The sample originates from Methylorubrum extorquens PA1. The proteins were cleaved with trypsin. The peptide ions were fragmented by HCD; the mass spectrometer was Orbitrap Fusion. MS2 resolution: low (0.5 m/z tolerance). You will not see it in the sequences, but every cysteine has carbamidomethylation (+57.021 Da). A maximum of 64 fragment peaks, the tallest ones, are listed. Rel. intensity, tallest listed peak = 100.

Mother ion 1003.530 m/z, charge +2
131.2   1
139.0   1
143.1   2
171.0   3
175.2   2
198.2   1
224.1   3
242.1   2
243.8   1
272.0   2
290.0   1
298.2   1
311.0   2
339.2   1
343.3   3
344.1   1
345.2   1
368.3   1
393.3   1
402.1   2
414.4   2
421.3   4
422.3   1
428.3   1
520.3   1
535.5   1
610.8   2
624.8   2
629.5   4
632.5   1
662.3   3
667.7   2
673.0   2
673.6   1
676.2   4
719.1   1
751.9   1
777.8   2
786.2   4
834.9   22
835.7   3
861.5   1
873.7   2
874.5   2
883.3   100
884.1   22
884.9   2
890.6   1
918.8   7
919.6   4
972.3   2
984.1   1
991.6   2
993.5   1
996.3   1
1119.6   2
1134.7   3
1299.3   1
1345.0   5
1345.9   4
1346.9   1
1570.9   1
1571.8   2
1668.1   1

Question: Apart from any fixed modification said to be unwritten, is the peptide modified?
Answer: No, nothing to report.

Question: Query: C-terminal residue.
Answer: That is arginine (R).

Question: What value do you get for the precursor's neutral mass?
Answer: In daltons, 2005.045, from (m/z − 1.00728) × 2.

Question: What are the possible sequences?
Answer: GLAPPPEPNPFLFGSAAPAR, 99%

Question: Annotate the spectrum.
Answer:
y17++ 883.3
y16++ 834.9
y18++ 918.8
y13 1345.0
y15++ 786.2
y13 M+1 1345.9
y7 629.5
y3 343.3
b7 662.3
b2 171.0
b3-H2O 224.1
y1 175.2
y13++ 673.0
y12++ 624.8
b9 873.7

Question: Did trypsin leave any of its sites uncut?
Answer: Zero missed sites.

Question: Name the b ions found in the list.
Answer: b2, b7 and b9.

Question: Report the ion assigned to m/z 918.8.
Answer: Ion: y18++. m/z: 918.8. Corresponds to the last 18 residues (APPPEPNPFLFGSAAPAR), charge 2+.

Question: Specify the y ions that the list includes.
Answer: y1, y3, y7, y12, y13, y15, y16, y17 and y18.